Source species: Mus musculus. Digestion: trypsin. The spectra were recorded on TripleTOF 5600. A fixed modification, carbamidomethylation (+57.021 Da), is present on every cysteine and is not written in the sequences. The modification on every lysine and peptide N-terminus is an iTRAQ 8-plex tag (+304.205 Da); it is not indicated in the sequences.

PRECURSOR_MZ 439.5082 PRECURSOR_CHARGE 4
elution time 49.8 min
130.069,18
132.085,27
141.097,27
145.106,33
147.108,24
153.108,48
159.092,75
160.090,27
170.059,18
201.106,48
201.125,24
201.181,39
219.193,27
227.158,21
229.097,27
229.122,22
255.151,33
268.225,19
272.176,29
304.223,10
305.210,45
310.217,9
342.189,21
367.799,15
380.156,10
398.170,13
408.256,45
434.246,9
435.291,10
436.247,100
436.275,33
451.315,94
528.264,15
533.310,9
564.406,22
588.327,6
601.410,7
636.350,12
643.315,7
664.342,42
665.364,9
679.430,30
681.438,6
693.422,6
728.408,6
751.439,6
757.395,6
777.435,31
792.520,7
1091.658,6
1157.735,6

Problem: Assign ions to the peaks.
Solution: 451.315 is y1 +K, 564.406 is y2 +L, 679.430 is y3 +D, 792.520 is y4 +L, 1091.658 is y6 +IW, 436.247 is b1 +M, 533.310 is b2 +P, 664.342 is b3 +M, 777.435 is b4 +I, 408.256 is a1, 636.350 is a3, 528.264 is int. PMIW, 159.092 is immonium W, 305.210 is cleaved tag

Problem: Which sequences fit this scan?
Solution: {"MPMIWLDLK": 0.99}

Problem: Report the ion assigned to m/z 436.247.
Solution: Assignment for m/z 436.247: b1, i.e. the first residue (M), charge 1+.

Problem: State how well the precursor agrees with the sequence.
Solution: Theoretical m/z = 439.5094, thus error = -2.7 ppm.

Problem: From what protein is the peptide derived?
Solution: Tyrosine-protein phosphatase non-receptor type 23 (Ptpn23, Q6PB44), residues 7 to 15.

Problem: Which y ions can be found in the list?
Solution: y1, y2, y3, y4 and y6.